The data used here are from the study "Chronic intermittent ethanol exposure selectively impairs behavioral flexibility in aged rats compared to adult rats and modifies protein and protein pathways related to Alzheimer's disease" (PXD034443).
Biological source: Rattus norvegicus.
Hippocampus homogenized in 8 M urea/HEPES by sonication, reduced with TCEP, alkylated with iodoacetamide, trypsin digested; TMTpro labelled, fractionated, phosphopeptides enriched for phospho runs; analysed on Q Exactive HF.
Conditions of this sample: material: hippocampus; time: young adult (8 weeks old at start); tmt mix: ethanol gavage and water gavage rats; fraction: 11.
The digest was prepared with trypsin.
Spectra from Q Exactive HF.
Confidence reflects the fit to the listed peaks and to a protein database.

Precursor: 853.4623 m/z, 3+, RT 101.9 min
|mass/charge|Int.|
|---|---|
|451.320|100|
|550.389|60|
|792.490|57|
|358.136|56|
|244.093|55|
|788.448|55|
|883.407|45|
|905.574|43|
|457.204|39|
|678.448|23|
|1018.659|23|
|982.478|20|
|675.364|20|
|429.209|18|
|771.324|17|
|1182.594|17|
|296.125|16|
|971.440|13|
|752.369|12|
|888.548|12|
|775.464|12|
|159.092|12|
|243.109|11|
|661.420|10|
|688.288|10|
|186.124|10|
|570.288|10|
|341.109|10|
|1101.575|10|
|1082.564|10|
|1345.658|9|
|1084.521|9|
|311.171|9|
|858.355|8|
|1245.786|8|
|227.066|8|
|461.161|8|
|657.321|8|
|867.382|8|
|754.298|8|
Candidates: {"DQNVLSPVNC[+57.0215]WNLLLNQVK[+304.2071]": "confident"}
PTMs: carbamidomethylation on C10 and a TMTpro tag on K19 | Calculated mass: 2557.3647 Da | Mass error: +0.1 ppm | Matched intensity: 68% | Cleavages seen: 12 of 18 | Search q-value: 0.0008 | Observed mass: 2557.365 Da | Order taken from the database: D1-Q2, P7-W11, N12-L13
Assignments:
- y1, 451.320
- y2, 550.389
- y3, 678.448
- y4, 792.490
- y5, 905.574
- y6, 1018.659
- y8, 1245.786
- b2, 244.093
- b3, 358.136
- b4, 457.204
- b5, 570.288
- b6, 657.321
- y3-NH3, 661.420
- y4-NH3, 775.464
- y5-NH3, 888.548
- b2-NH3, 227.066
- b3-NH3, 341.109
- a4, 429.209
- internal QN, 243.109
- internal PVN, 311.171
- internal NC[+57.0215]W, 461.161
- internal PVNC[+57.0215]WN, 771.324
- immonium W, 159.092